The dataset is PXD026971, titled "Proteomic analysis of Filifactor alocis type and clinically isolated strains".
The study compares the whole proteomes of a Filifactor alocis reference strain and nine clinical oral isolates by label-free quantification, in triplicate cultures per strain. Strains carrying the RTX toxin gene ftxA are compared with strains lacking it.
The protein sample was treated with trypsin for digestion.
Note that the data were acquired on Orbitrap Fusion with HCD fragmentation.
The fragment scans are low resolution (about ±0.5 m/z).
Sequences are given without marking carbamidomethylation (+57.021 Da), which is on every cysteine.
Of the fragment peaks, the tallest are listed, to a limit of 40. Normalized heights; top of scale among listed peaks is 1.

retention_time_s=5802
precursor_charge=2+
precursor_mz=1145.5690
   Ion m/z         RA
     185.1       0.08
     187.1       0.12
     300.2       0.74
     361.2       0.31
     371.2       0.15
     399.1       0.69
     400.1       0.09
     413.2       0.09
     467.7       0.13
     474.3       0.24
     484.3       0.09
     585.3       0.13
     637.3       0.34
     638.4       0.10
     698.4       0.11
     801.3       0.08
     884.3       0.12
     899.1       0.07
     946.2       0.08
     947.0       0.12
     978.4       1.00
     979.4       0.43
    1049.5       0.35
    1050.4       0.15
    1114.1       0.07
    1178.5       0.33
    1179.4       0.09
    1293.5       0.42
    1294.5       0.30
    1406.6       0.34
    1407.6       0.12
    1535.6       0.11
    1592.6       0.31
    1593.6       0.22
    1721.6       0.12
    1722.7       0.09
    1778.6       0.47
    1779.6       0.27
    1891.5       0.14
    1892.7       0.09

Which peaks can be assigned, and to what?
361.2 y_3 +GER | 474.3 y_4 +I | 637.3 y_5 +Y | 978.4 y_8 +PML | 1049.5 y_9 +A | 1178.5 y_10 +E | 1293.5 y_11 +D | 1406.6 y_12 +L | 1535.6 y_13 +E | 1592.6 y_14 +G | 1721.6 y_15 +E | 1778.6 y_16 +G | 1891.5 y_17 +I | 946.2 y_17++ | 187.1 b_2 +GE | 300.2 b_3 +I | 399.1 b_4 +V | 698.4 b_7 +IGE | 884.3 b_9 +GE | 371.2 a_4 | 484.3 a_5 | 400.1 b_4 iso1 | 638.4 y_5 iso1 | 979.4 y_8 iso1 | 1050.4 y_9 iso1 | 1179.4 y_10 iso1 | 1407.6 y_12 iso1 | 1593.6 y_14 iso1 | 1722.7 y_15 iso1 | 1779.6 y_16 iso1 | 1892.7 y_17 iso1

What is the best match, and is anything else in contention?
* GEIVIGEGELDEAPMLYIGER, 99%

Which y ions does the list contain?
y3, y4, y5, y8, y9, y10, y11, y12, y13, y14, y15, y16 and y17.